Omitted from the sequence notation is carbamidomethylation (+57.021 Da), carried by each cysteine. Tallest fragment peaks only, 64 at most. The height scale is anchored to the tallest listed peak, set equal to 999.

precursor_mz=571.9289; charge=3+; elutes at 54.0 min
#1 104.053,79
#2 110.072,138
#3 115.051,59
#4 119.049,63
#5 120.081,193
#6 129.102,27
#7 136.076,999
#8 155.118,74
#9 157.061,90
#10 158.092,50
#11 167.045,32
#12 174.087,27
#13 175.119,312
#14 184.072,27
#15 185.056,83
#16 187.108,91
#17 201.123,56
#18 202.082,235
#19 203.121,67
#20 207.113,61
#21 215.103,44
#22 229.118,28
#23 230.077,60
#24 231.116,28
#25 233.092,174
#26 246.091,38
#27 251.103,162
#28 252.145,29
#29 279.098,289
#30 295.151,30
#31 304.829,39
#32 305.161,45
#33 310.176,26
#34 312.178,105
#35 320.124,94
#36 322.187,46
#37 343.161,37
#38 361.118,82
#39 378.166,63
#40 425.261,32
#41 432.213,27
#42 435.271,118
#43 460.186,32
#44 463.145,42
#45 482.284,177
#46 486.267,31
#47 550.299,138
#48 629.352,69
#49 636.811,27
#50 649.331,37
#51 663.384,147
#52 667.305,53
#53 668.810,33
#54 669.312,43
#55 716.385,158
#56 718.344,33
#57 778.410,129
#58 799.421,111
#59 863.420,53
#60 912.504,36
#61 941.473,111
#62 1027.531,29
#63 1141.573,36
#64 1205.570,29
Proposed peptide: YDVMNDLM[Oxidation]SFGIHR
Match confidence: 99%
Backbone bonds with an ion: 10 of 13
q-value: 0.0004
Protein's organism: Escherichia coli
Residues the ladder does not order: Y1-D2, N5-L7
Peaks accounted for: 175.12 y1, 312.18 y2, 425.26 y3, 482.28 y4, 629.35 y5, 716.39 y6, 863.42 y7, 432.21 y7^2, 1205.57 y10, 668.81 y11^2, 718.34 y12^2, 279.10 b2, 378.17 b3, 158.09 y1-NH3, 295.15 y2-NH3, 799.42 y7-CH4SO, 912.50 y8-CH4SO, 1027.53 y9-CH4SO, 1141.57 y10-CH4SO, 636.81 y11-CH4SO^2, 251.10 a2, 187.11 int DV-CO, 201.12 int DL-CO, 202.08 int ND-CO, 203.12 int VM-CO, 215.10 int DV, 229.12 int DL, 230.08 int ND, 231.12 int VM, 246.09 int MN, 343.16 int NDL, 361.12 int MND, 460.19 int DVMN, 104.05 imm. M, 110.07 imm. H, 120.08 imm. F, 136.08 imm. Y, 669.31 y11^2+i

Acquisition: Source organism: Escherichia coli. E. coli K-12 lysate SEC-fractionated, crosslinked with DSS, pooled, reduced/alkylated, LysC/trypsin digested, SCX and hSAX fractionated; nano-RP C18 50 cm LC, Q Exactive HF (or Fusion Lumos), top10 stepped-HCD, precursors z=3-6. The sample: strain: K-12 BW25113; material: cell lysate (soluble high molecular weight proteome); treatment: crosslinked with disuccinimidyl suberate; extract: SEC fractions pooled, SCX and hSAX fractionation; fraction: SCX 18, hSAX 10. Protease: trypsin.